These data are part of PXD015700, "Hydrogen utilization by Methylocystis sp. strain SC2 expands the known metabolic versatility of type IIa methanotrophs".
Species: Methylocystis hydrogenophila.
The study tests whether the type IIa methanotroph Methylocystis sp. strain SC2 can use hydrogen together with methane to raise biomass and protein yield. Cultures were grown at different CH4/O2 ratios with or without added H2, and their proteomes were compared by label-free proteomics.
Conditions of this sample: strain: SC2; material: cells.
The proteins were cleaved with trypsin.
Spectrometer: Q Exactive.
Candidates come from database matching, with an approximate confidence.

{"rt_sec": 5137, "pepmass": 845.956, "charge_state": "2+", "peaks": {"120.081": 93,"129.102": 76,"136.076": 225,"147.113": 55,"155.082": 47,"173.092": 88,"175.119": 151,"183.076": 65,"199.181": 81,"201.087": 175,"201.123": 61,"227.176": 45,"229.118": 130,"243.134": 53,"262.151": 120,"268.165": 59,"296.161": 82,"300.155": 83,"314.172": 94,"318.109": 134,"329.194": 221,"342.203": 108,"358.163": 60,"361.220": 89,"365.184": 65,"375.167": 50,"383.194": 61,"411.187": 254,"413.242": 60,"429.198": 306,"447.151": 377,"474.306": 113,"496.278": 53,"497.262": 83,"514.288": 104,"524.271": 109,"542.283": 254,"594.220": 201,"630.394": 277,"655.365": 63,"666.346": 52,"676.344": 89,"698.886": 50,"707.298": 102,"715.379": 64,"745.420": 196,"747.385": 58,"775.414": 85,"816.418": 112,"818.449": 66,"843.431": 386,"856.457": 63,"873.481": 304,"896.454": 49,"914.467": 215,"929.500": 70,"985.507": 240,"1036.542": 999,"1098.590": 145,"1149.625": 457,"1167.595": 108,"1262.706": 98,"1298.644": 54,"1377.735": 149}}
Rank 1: EALDLIYQDGVIVSR
Probability correct: 99%
Calculated mass: 1689.8938 Da; Share of listed intensity explained: 60%; Bond coverage: 12 of 14; Observed mass: 1689.897 Da; Order not shown by the fragments: E1-A2, G10-V11
Annotation: {"y1": 175.12, "y2": 262.15, "y3": 361.22, "y4": 474.31, "y6": 630.39, "y7": 745.42, "y8": 873.48, "y9": 1036.54, "y10": 1149.63, "y11": 1262.71, "y12": 1377.74, "b2": 201.09, "b3": 314.17, "b4": 429.20, "b5": 542.28, "b6": 655.37, "y8-NH3": 856.46, "b2-H2O": 183.08, "b3-H2O": 296.16, "b4-H2O": 411.19, "b5-H2O": 524.27, "a2": 173.09, "a5": 514.29, "internal LI-CO": 199.18, "internal LD-CO": 201.12, "internal LI": 227.18, "internal LD": 229.12, "internal ALD": 300.16, "internal LDL": 342.20, "internal ALDL": 413.24, "imm. Y": 136.08}